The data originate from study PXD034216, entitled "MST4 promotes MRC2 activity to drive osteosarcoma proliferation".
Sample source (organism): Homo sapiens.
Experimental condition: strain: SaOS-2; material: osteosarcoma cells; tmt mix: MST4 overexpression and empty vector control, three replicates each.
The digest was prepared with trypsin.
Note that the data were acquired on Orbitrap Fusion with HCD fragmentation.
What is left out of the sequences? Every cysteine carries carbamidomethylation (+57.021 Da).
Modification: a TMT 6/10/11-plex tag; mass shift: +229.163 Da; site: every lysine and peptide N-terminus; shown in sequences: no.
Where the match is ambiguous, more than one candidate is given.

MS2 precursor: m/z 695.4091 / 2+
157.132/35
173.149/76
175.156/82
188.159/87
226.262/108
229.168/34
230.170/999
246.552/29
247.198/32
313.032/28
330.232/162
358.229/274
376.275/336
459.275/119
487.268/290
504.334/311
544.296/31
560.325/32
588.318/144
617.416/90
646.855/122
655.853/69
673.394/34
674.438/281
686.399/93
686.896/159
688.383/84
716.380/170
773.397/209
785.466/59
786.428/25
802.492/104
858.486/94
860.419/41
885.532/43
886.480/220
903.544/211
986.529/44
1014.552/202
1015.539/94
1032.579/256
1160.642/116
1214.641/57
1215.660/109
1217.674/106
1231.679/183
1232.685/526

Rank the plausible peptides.
- QETQGLQK, 0.99

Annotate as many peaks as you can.
y1	376.275
y2	504.334
y3	617.416
y4	674.438
y5	802.492
y6	903.544
y7	1032.579
b1	358.229
b2	487.268
b3	588.318
b4	716.380
b5	773.397
b6	886.480
b7	1014.552
y5-NH3	785.466
y6-H2O	885.532
a1	330.232
a2	459.275
a3	560.325
a4	688.383
a6	858.486
prec-H2O++	686.399
prec-NH3++	686.896
tag ion	230.170

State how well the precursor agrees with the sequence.
Calculation gives m/z 695.4087, hence an error of +0.5 ppm.